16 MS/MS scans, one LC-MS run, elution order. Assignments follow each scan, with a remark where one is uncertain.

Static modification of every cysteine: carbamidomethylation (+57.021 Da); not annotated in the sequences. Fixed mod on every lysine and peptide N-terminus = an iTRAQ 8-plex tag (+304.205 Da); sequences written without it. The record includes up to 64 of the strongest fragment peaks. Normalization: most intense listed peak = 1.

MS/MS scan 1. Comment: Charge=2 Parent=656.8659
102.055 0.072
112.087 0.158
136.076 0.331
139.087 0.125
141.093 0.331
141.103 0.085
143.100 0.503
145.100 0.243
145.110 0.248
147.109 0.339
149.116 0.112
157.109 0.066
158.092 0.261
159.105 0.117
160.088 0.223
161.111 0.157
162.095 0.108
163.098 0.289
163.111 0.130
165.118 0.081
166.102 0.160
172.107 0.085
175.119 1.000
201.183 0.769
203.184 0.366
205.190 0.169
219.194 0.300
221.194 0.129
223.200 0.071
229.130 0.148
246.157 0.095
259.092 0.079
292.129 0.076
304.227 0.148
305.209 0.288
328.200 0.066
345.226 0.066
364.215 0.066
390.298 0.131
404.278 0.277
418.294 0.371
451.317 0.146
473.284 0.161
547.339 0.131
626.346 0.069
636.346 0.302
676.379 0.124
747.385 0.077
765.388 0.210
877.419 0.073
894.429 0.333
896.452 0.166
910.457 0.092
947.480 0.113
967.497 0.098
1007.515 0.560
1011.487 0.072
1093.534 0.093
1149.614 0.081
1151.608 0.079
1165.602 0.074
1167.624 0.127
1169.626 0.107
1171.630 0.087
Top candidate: IEEYGAVAR isolated at M+1
Assignment confidence: confident
Not ruled out: none
Modifications: only the fixed ones
Bond coverage: 8 of 8
Interpreted peaks: 102.055 is imm E, 112.087 is imm R-NH3, 136.076 is imm Y, 157.109 is y1-H2O, 158.092 is y1-NH3, 175.119 is y1, 229.130 is y2-NH3, 246.157 is y2, 292.129 is internal-YGA, 328.200 is y3-NH3, 345.226 is y3, 390.298 is a1, 418.294 is b1, 473.284 is y5, 547.339 is b2, 636.346 is y6, 676.379 is b3, 747.385 is y7-H2O, 765.388 is y7, 877.419 is y8-NH3, 894.429 is y8, 896.452 is b5, 967.497 is b6

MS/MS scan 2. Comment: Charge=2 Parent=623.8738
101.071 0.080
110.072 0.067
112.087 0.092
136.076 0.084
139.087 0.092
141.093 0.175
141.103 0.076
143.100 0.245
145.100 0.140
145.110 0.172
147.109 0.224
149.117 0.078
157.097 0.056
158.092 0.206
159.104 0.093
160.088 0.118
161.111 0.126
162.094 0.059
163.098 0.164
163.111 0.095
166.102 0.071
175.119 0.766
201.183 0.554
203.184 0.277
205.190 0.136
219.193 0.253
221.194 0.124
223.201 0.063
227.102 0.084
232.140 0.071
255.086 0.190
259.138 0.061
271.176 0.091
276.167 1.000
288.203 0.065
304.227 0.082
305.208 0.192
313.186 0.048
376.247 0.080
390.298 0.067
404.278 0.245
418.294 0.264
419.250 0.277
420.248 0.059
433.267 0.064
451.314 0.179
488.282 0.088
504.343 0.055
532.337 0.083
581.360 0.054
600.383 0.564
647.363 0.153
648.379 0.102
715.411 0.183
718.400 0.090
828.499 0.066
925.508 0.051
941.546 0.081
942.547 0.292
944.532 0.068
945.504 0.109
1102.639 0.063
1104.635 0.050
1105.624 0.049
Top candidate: NLN[+0.9840]AIQIR
Assignment confidence: confident
Not ruled out: none
Modifications: deamidation on N3
Precursor mass error: -1.4 ppm
Bond coverage: 6 of 7
Interpreted peaks: 101.071 is imm Q, 112.087 is imm R-NH3, 158.092 is y1-NH3, 175.119 is y1, 271.176 is y2-NH3, 288.203 is y2, 313.186 is internal-AIQ, 419.250 is b1, 504.343 is a2, 532.337 is b2, 600.383 is y5, 647.363 is b3, 715.411 is y6, 718.400 is b4, 828.499 is y7, 941.546 is b6-H2O

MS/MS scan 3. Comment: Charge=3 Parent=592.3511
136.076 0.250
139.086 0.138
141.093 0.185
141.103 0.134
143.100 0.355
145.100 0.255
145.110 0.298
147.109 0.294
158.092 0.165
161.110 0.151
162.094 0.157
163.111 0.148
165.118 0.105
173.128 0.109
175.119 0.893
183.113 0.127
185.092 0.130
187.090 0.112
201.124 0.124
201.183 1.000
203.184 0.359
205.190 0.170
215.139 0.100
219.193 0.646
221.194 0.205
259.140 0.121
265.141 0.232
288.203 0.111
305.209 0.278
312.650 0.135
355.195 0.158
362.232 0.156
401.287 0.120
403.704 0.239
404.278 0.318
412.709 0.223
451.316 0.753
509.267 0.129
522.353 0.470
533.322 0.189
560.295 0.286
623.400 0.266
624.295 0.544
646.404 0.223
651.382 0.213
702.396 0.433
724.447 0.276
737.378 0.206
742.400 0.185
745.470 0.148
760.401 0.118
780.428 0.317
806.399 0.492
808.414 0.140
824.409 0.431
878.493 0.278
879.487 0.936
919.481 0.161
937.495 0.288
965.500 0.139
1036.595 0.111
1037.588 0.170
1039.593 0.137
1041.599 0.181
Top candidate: GM[+15.9949]DISIITTAK isolated at M+1
Assignment confidence: probable
Not ruled out: none
Modifications: oxidation on M2
Bond coverage: 10 of 10
Interpreted peaks: 305.209 is whole tag, 362.232 is b1, 451.316 is y1, 509.267 is b2, 522.353 is y2, 560.295 is b3-CH4SO, 623.400 is y3, 624.295 is b3, 724.447 is y4, 737.378 is b4, 806.399 is b5-H2O, 824.409 is b5, 919.481 is b6-H2O, 937.495 is b6

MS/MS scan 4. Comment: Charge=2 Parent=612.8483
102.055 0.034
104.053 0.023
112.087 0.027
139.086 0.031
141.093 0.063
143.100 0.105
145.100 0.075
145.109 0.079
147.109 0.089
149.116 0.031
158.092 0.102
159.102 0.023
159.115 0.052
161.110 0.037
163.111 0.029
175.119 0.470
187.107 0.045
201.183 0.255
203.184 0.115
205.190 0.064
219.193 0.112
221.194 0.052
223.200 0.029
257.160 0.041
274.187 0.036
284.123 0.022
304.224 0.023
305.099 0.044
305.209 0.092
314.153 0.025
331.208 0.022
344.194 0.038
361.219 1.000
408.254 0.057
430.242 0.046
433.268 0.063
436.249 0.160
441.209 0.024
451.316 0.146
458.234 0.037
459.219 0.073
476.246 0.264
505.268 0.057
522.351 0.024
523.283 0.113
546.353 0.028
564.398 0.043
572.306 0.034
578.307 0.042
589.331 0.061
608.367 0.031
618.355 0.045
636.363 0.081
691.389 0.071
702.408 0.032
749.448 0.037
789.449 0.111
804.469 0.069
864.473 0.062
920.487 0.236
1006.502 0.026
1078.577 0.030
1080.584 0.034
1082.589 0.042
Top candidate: MSILN[+0.9840]SVR
Assignment confidence: confident
Not ruled out: none
Modifications: deamidation on N5
Precursor mass error: -2.5 ppm
Bond coverage: 7 of 7
Interpreted peaks: 104.053 is imm M, 112.087 is imm R-NH3, 158.092 is y1-NH3, 175.119 is y1, 187.107 is internal-SV, 257.160 is y2-NH3, 274.187 is y2, 305.209 is whole tag, 344.194 is y3-NH3, 361.219 is y3, 408.254 is a1, 436.249 is b1, 458.234 is y4-H2O, 459.219 is y4-NH3, 476.246 is y4, 505.268 is b2-H2O, 523.283 is b2, 572.306 is y5-NH3, 589.331 is y5, 608.367 is a3, 618.355 is b3-H2O, 636.363 is b3, 702.408 is y6, 749.448 is b4, 789.449 is y7, 864.473 is b5

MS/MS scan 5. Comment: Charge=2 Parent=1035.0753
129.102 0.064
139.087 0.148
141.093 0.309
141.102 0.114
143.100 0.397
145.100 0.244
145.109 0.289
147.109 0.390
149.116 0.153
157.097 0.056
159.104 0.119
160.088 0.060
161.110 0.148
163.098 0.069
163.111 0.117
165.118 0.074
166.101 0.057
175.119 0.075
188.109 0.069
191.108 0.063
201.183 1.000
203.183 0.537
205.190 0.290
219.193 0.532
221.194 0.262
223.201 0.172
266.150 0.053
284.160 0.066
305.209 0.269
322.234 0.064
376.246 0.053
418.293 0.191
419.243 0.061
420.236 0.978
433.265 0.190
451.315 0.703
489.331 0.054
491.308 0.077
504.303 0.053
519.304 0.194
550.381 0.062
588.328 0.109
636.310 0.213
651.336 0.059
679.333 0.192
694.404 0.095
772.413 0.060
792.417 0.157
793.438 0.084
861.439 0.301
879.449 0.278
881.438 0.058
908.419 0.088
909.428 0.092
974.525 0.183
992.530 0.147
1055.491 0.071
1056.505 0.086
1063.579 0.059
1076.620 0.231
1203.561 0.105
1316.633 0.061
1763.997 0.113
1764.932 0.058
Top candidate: DVCLSIPSVVNEK isolated at M+1
Assignment confidence: confident
Not ruled out: none
Modifications: only the fixed ones
Bond coverage: 8 of 12
Interpreted peaks: 266.150 is internal-PSV-H2O, 284.160 is internal-PSV, 305.209 is whole tag, 420.236 is b1, 451.315 is y1, 491.308 is a2, 519.304 is b2, 651.336 is a3, 679.333 is b3, 694.404 is y3, 792.417 is b4, 861.439 is b5-H2O, 879.449 is b5, 974.525 is b6-H2O, 992.530 is b6, 1076.620 is y7

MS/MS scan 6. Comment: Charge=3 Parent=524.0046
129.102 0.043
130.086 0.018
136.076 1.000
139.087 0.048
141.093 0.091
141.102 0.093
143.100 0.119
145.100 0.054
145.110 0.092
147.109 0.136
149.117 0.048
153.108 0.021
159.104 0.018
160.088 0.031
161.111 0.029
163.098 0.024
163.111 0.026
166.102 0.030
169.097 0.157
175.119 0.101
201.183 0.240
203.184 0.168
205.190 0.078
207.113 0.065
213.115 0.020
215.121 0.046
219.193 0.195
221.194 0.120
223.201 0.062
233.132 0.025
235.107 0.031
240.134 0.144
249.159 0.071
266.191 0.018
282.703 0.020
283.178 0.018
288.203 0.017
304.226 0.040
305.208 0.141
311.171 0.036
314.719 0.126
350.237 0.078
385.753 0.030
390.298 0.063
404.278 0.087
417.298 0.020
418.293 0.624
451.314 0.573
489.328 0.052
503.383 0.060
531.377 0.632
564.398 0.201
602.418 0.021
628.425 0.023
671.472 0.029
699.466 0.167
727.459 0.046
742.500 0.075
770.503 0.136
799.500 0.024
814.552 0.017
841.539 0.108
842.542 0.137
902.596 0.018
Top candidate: LLPAAAYLK isolated at M+2
Assignment confidence: confident
Not ruled out: none
Modifications: only the fixed ones
Bond coverage: 8 of 8
Interpreted peaks: 136.076 is imm Y, 141.102 is internal-PA-CO, 169.097 is internal-PA, 207.113 is internal-AY-CO, 235.107 is internal-AY, 240.134 is internal-PAA, 282.703 is y2²⁺, 305.208 is whole tag, 311.171 is internal-PAAA, 390.298 is a1, 418.293 is b1, 451.314 is y1, 503.383 is a2, 531.377 is b2, 564.398 is y2, 628.425 is b3, 671.472 is a4, 699.466 is b4, 727.459 is y3, 770.503 is b5, 841.539 is b6, 842.542 is b6 M+1

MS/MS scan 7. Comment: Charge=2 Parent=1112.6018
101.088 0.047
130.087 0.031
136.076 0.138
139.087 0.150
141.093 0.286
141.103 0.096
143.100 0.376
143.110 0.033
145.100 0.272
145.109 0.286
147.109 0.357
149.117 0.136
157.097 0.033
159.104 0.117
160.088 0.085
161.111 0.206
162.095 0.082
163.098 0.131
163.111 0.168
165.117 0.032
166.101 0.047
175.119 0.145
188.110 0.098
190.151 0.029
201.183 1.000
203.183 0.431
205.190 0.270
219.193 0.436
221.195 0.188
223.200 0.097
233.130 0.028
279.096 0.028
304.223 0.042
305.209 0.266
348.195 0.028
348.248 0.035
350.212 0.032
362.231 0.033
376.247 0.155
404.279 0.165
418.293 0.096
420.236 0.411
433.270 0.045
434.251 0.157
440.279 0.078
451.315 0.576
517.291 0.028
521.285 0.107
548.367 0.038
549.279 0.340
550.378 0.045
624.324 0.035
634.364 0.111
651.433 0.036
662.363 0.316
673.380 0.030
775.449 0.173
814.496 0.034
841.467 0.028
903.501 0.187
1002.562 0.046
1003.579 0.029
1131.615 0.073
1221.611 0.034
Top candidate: DEIIQVEYDYTVK isolated at M+1
Assignment confidence: confident
Not ruled out: none
Modifications: only the fixed ones
Bond coverage: 11 of 12
Interpreted peaks: 136.076 is imm Y, 305.209 is whole tag, 420.236 is b1, 451.315 is y1, 521.285 is a2, 549.279 is b2, 550.378 is y2, 634.364 is a3, 651.433 is y3, 662.363 is b3, 775.449 is b4, 814.496 is y4, 903.501 is b5, 1002.562 is b6, 1131.615 is b7, 1221.611 is y7

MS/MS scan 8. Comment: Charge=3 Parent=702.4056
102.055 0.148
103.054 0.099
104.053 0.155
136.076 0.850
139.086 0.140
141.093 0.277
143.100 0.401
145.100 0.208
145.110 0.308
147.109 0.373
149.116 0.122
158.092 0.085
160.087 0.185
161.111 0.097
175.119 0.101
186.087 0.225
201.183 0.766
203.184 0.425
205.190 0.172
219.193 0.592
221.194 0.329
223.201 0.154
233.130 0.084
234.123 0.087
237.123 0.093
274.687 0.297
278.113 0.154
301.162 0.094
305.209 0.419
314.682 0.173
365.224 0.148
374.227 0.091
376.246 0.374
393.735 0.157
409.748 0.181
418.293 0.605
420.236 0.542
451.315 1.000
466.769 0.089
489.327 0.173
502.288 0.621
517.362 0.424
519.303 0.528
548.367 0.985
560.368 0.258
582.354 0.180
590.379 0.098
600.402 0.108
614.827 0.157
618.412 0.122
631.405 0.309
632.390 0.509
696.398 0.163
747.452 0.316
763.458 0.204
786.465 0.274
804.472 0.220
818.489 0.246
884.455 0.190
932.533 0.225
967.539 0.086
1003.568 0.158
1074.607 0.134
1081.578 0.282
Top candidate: DVIATYNFITNPK isolated at M+1
Assignment confidence: confident
Not ruled out: none
Modifications: only the fixed ones
Bond coverage: 9 of 12
Interpreted peaks: 136.076 is imm Y, 274.687 is y2²⁺, 305.209 is whole tag, 420.236 is b1, 451.315 is y1, 519.303 is b2, 548.367 is y2, 632.390 is b3, 763.458 is y4, 786.465 is b5-H2O, 804.472 is b5, 967.539 is b6, 1081.578 is b7

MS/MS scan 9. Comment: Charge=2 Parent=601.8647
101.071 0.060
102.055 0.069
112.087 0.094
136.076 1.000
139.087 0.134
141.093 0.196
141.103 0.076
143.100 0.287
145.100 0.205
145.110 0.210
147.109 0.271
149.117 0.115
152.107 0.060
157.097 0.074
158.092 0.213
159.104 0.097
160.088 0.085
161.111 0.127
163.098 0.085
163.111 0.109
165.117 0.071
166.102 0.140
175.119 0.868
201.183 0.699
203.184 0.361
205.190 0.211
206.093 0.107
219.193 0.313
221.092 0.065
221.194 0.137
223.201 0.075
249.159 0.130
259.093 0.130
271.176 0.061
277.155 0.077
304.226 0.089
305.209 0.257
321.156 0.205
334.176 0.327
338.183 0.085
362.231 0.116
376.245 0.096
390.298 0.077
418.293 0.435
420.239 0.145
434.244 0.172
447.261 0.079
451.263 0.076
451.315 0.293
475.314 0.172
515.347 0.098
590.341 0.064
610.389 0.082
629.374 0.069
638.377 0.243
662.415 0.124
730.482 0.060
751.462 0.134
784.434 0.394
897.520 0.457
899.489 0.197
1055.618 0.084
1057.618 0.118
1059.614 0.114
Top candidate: LGYLLYR isolated at M+1
Assignment confidence: confident
Not ruled out: none
Modifications: only the fixed ones
Bond coverage: 6 of 6
Interpreted peaks: 112.087 is imm R-NH3, 136.076 is imm Y, 158.092 is y1-NH3, 175.119 is y1, 305.209 is whole tag, 321.156 is y2-NH3, 334.176 is internal-GYL, 338.183 is y2, 390.298 is a1, 418.293 is b1, 434.244 is y3-NH3, 447.261 is internal-GYLL, 451.263 is y3, 475.314 is b2, 610.389 is a3, 638.377 is b3, 751.462 is b4, 784.434 is y6

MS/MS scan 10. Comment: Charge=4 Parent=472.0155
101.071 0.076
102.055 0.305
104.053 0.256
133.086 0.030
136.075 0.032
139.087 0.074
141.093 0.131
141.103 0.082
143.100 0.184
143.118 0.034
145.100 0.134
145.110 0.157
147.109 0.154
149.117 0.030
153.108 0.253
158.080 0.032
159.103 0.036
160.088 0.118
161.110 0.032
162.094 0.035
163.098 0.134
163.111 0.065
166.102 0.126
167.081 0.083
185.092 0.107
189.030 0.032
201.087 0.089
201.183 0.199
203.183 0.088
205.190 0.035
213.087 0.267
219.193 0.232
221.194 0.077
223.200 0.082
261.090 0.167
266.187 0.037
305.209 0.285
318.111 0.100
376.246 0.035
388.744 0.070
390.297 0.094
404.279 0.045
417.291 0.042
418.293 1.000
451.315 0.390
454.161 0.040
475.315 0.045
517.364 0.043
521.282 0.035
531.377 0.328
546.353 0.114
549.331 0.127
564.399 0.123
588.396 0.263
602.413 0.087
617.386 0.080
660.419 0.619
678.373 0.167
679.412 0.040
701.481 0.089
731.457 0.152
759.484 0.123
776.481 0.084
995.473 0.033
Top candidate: IMEMEGLPDLK isolated at M+1
Assignment confidence: confident
Not ruled out: none
Modifications: only the fixed ones
Bond coverage: 8 of 10
Interpreted peaks: 102.055 is imm E, 104.053 is imm M, 305.209 is whole tag, 318.111 is internal-MEG, 388.744 is y4²⁺, 390.297 is a1, 418.293 is b1, 451.315 is y1, 549.331 is b2, 564.399 is y2, 678.373 is b3, 679.412 is y3, 776.481 is y4, 995.473 is b6

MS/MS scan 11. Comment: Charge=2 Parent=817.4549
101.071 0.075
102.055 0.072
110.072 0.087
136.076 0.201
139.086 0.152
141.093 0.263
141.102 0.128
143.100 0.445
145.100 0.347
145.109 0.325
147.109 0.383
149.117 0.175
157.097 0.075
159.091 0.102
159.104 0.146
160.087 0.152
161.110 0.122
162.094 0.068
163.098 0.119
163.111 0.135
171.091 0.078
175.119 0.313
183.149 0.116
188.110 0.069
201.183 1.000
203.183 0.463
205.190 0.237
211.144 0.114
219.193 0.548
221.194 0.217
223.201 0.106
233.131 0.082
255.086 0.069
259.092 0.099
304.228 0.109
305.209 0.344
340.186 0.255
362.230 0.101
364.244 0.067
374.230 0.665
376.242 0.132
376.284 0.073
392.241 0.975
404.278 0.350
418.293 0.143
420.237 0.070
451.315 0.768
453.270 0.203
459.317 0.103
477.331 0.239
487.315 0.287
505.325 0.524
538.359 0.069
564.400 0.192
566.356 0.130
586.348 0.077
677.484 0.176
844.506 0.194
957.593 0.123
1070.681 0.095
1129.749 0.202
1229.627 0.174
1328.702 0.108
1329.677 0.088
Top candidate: no peptide assigned

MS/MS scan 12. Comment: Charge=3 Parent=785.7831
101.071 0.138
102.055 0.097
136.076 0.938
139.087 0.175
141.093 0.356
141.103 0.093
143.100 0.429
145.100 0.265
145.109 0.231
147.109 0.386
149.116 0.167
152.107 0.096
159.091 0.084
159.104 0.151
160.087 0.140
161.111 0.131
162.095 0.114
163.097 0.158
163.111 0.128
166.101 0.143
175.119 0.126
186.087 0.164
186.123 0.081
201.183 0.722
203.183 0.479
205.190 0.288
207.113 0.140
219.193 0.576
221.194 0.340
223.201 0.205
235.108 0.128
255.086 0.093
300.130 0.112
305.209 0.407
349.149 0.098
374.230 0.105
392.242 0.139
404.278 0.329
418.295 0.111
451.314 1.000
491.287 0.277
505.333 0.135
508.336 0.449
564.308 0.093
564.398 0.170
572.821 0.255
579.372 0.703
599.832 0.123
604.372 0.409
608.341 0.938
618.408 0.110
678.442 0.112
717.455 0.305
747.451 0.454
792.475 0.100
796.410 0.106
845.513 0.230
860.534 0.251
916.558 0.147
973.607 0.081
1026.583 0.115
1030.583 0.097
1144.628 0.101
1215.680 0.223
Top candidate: WLLQANNAIYANVAGK isolated at M+1
Assignment confidence: confident
Not ruled out: none
Modifications: only the fixed ones
Bond coverage: 14 of 15
Interpreted peaks: 101.071 is imm Q, 136.076 is imm Y, 159.091 is imm W, 300.130 is internal-ANN, 305.209 is whole tag, 349.149 is internal-YAN, 451.314 is y1, 491.287 is b1, 508.336 is y2, 579.372 is y3, 604.372 is b2, 678.442 is y4, 717.455 is b3, 792.475 is y5, 845.513 is b4, 916.558 is b5, 1026.583 is y7, 1030.583 is b6, 1144.628 is b7, 1215.680 is b8

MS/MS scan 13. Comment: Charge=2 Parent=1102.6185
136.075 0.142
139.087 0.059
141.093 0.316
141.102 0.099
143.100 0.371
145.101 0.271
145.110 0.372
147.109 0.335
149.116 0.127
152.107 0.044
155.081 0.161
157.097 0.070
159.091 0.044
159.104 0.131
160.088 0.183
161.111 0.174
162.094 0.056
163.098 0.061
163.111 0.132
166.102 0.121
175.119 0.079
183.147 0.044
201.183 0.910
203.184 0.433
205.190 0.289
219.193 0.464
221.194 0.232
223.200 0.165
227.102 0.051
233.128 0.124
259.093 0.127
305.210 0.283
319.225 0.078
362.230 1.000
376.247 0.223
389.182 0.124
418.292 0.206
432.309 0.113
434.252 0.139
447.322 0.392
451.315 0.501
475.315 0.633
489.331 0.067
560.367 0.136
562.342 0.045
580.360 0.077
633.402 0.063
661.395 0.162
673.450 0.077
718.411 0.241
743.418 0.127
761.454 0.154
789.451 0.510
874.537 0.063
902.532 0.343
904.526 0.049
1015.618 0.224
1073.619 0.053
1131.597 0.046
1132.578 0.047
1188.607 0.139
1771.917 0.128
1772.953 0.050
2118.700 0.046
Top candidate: GIWGALLGPYQYEK isolated at M+1
Assignment confidence: confident
Not ruled out: none
Modifications: only the fixed ones
Bond coverage: 11 of 13
Interpreted peaks: 136.075 is imm Y, 159.091 is imm W, 305.210 is whole tag, 362.230 is b1, 389.182 is internal-PYQ, 447.322 is a2, 451.315 is y1, 475.315 is b2, 562.342 is y2-H2O, 580.360 is y2, 633.402 is a3, 661.395 is b3, 718.411 is b4, 743.418 is y3, 761.454 is a5, 789.451 is b5, 874.537 is a6, 902.532 is b6, 1015.618 is b7, 1131.597 is y6, 1188.607 is y7

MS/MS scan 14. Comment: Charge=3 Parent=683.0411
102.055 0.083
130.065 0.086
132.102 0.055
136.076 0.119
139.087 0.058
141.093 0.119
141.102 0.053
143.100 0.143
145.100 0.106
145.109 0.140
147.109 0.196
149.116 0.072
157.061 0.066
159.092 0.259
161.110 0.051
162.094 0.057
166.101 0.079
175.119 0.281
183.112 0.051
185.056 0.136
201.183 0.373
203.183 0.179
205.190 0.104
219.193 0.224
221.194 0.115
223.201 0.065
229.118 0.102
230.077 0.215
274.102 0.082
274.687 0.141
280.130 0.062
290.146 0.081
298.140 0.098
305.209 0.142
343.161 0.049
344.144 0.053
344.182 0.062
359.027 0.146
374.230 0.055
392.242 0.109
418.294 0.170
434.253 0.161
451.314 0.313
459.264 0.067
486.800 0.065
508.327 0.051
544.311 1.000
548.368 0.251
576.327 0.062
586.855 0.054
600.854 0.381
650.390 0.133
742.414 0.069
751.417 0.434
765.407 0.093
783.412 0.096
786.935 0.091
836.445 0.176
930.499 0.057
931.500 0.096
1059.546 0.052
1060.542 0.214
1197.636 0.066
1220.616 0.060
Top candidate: LSMEAWESIFPK isolated at M+1
Assignment confidence: possible
Not ruled out: none
Interpreted peaks: 102.055 is imm E, 159.092 is imm W, 274.687 is y2²⁺, 305.209 is whole tag, 418.294 is b1, 451.314 is y1, 548.368 is y2, 765.407 is b4, 836.445 is b5

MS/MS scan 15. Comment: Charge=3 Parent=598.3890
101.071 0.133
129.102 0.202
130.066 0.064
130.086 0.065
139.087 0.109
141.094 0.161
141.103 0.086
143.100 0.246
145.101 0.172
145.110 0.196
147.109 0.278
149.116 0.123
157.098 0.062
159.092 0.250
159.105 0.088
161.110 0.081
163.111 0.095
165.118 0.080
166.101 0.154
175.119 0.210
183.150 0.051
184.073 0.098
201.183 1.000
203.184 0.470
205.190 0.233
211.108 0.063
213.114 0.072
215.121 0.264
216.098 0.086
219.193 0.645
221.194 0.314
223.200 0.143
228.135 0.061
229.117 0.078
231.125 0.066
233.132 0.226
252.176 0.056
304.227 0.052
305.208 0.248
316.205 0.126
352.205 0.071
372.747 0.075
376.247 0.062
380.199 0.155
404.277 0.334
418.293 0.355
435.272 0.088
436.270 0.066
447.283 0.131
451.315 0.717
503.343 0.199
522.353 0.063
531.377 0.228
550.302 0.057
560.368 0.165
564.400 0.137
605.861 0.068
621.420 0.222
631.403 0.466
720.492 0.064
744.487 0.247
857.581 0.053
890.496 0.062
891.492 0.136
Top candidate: VVQILSQVGIK isolated at M+1
Assignment confidence: confident
Not ruled out: none
Modifications: only the fixed ones
Bond coverage: 9 of 10
Interpreted peaks: 101.071 is imm Q, 305.208 is whole tag, 404.277 is b1, 451.315 is y1, 503.343 is b2, 564.400 is y2, 621.420 is y3, 631.403 is b3, 720.492 is y4, 744.487 is b4, 857.581 is b5

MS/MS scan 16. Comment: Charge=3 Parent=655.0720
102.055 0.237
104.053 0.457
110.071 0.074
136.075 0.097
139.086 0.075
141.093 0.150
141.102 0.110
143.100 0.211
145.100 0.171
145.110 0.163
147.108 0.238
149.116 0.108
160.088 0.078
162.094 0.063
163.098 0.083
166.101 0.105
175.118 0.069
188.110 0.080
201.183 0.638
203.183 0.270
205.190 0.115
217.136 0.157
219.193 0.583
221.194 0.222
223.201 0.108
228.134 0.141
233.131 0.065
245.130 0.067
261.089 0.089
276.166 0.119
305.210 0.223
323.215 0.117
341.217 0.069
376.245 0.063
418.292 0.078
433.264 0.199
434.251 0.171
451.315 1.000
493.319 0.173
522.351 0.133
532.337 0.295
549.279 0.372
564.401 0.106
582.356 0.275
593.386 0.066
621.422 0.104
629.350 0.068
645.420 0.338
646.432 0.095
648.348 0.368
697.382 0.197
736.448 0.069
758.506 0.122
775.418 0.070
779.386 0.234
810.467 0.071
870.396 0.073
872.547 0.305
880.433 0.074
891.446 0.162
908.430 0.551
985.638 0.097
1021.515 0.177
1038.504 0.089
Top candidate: QVIINLLEN[+0.9840]GIK
Assignment confidence: probable
Not ruled out: none
Modifications: deamidation on N9
Precursor mass error: -1.7 ppm
Bond coverage: 10 of 11
Interpreted peaks: 102.055 is imm E, 305.210 is whole tag, 341.217 is internal-IIN, 433.264 is b1, 451.315 is y1, 532.337 is b2, 564.401 is y2, 621.422 is y3, 645.420 is b3, 736.448 is y4, 758.506 is b4, 872.547 is b5, 985.638 is b6

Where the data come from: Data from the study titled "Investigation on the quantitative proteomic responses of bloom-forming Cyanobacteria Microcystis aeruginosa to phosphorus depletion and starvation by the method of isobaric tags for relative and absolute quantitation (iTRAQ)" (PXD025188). organism=Microcystis aeruginosa. The digest was prepared with trypsin. Run on Q Exactive HF, fragmented with HCD.